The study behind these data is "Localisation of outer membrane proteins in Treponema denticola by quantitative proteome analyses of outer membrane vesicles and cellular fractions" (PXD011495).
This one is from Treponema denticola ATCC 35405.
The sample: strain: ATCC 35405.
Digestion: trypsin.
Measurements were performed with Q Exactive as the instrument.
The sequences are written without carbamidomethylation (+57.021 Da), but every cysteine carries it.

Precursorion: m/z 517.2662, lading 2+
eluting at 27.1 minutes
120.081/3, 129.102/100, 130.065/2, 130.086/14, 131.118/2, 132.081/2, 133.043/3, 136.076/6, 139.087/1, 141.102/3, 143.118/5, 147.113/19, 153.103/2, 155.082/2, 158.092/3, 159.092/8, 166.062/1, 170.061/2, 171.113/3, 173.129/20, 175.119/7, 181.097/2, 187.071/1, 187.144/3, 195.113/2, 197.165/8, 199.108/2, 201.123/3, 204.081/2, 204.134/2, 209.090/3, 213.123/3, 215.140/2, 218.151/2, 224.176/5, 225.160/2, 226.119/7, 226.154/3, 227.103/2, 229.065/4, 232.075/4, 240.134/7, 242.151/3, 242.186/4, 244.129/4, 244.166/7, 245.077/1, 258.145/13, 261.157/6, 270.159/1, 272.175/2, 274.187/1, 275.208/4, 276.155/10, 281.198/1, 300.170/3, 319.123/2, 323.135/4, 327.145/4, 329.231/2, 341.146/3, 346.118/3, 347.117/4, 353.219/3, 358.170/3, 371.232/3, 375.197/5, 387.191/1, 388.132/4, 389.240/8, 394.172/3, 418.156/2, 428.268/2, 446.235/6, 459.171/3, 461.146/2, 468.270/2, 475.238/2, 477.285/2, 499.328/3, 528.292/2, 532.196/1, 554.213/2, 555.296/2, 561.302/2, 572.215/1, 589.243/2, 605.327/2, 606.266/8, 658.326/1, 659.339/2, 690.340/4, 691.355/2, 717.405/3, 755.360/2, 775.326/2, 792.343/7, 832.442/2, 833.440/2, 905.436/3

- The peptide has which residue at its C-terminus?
  Lysine (K)

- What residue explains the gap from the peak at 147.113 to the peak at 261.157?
  The residue matching the gap of 114.044 is asparagine (N), residue mass 114.043.

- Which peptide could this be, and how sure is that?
  KLWCANNK (confidence 99%)

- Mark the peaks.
  129.102: y_1-H2O, 130.086: y_1-NH3, 133.043: imm. C(cam), 147.113: y_1, 159.092: imm. W, 224.176: b_2-H2O, 225.160: b_2-NH3, 242.186: b_2, 244.129: y_2-NH3, 261.157: y_2, 346.118: CAN internal, 358.170: y_3-NH3, 375.197: y_3, 387.191: b_6(2+), 418.156: WCA internal, 428.268: b_3, 446.235: y_4, 532.196: WCAN internal, 589.243: y_5-NH3, 606.266: y_5, 659.339: b_5, 755.360: b_6-H2O, 775.326: y_6-NH3, 792.343: y_6, 905.436: y_7